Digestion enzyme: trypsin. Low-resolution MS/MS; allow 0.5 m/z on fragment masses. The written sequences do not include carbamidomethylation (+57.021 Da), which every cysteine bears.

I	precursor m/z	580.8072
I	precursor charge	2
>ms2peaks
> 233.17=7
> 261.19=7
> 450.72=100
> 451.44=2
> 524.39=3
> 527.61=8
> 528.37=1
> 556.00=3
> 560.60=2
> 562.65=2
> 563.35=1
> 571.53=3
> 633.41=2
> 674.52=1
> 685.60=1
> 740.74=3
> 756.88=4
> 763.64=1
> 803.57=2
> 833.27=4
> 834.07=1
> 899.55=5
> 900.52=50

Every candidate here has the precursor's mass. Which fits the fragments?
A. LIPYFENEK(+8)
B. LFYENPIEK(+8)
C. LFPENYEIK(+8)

Option C: LFPENYEIK(+8). Matched ions (b and y): 4 for A, 4 for B and 7 for C.

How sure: almost certain
Assigned peaks:
mz,ion
450.72,y7(2+)
900.52,y7
261.19,b2
233.17,a2
524.39,y8(2+)